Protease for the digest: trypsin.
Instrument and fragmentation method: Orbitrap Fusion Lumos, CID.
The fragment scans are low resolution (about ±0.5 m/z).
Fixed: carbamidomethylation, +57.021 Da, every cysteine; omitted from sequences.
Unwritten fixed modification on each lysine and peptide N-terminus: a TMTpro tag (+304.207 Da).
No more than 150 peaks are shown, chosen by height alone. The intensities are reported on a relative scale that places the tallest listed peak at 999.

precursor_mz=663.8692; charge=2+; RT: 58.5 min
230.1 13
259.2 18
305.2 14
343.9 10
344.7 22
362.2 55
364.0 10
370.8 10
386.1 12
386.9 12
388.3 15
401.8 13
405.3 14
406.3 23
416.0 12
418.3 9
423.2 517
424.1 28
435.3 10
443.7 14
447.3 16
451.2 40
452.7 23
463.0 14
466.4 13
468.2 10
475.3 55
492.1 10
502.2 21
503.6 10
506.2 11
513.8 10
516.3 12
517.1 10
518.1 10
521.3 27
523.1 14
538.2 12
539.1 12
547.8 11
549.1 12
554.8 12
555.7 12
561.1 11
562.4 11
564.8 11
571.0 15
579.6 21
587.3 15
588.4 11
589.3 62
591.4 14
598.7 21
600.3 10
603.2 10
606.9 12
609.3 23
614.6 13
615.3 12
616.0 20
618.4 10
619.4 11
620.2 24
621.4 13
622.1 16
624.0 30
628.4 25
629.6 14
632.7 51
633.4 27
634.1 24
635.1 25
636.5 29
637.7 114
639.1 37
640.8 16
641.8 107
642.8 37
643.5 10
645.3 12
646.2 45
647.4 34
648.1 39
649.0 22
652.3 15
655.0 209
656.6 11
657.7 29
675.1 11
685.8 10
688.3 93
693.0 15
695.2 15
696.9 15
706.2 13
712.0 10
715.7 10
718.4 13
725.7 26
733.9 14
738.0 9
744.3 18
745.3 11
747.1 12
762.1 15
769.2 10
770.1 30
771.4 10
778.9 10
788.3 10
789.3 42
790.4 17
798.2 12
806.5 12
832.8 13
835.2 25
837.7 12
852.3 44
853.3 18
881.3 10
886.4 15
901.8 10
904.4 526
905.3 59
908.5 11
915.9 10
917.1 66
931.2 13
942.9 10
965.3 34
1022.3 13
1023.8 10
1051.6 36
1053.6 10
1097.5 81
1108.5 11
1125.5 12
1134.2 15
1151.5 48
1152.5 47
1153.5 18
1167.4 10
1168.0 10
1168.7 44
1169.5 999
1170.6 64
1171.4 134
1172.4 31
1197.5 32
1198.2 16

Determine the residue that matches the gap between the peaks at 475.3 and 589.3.
The difference is 114.0, which corresponds to asparagine (N), residue mass 114.0.

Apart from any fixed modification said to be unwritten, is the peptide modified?
Modifications to report: none.

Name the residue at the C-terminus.
R, that is, arginine.

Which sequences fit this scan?
GINVTDFTR - 0.99

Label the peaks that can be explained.
904.4 b6 | 423.2 y3 | 655.0 prec-H2O²⁺ | 688.3 b4 | 589.3 b3 | 905.3 b6+i | 362.2 b1 | 475.3 b2 | 1152.5 b8 | 852.3 y7 | 789.3 b5 | 1051.6 b7 | 424.1 y3+i | 835.2 y7-NH3 | 1153.5 b8+i | 853.3 y7+i | 790.4 b5+i